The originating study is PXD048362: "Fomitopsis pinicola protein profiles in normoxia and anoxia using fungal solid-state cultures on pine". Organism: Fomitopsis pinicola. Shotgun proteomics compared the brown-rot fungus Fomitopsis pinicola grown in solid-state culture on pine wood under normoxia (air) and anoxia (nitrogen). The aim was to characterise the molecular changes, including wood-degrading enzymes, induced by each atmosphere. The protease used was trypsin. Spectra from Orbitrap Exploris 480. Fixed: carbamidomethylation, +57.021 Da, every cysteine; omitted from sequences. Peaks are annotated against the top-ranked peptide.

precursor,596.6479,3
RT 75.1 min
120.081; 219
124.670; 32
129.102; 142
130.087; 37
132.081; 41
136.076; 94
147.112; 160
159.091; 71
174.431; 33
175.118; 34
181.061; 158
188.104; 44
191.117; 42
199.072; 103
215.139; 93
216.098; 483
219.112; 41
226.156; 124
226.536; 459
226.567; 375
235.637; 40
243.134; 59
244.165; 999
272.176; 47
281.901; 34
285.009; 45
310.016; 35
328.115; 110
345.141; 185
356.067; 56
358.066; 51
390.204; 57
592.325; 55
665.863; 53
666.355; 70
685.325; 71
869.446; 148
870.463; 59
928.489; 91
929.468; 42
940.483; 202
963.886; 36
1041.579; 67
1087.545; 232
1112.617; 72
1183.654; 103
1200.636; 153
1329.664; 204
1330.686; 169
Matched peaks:
- y1, 147.112
- y2, 244.165
- y8, 928.489
- y9, 1041.579
- y10, 1112.617
- y11, 1183.654
- y11 2+, 592.325
- y12, 1330.686
- y12 2+, 665.863
- b2, 216.098
- b3, 345.141
- y1-H2O, 129.102
- y1-NH3, 130.087
- y2-H2O, 226.156
- b2-NH3, 199.072
- b3-NH3, 328.115
- a2, 188.104
- int. FA-CO, 191.117
- int. EL-CO, 215.139
- int. FA, 219.112
- int. EL, 243.134
- int. ELF, 390.204
- immonium F, 120.081
Best candidate: SQELFAALNALRDDPK
Est. probability: 99%
Alternatives: none close
Modifications: none
Chemical formula: C78H126N22O26
Calculated monoisotopic mass: 1786.9214 Da
Precursor mass error: +0.3 ppm
Backbone bonds with an ion: 9 of 15
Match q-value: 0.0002
Precursor neutral mass: 1786.922 Da